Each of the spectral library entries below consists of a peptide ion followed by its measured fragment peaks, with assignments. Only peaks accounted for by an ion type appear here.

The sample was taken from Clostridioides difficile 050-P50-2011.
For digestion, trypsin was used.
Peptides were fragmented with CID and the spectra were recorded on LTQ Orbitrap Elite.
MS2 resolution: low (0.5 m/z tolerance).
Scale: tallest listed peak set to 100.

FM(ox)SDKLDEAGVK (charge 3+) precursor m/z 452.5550
295.3 9 b2
366.4 7 y7++
374.2 6 y4
430.4 19 y8++
503.4 5 y5
531.4 84 y10++
556.0 100 b10++
605.0 36 y11++
618.3 11 y6
Probability: 0.95

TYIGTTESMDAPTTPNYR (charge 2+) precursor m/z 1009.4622
549.3 51 y4
550.3 15 y4 isotope
650.4 9 y5
748.5 3 b7-H2O
848.4 100 y7
849.4 42 y7 isotope
877.7 21 y16++
919.5 28 y8
920.5 11 y8 isotope
966.5 5 b9-H2O
967.4 3 b9-H2O isotope
984.5 3 b9
1034.5 19 y9
1035.5 8 y9 isotope
1081.4 3 b10-H2O
1099.5 17 b10
1100.5 4 b10 isotope
1152.5 30 b11-H2O
1153.5 17 b11-H2O isotope
1165.7 16 y10
1166.6 6 y10 isotope
1170.5 26 b11
1171.6 14 b11 isotope
1252.7 17 y11
1253.7 9 y11 isotope
1381.6 8 y12
1382.7 3 y12 isotope
1451.7 14 b14-H2O
1452.7 9 b14-H2O isotope
1469.6 20 b14
1470.7 10 b14 isotope
1482.7 5 y13
1483.8 6 y13 isotope
1640.7 6 y15
1641.9 3 y15 isotope
Probability: 0.99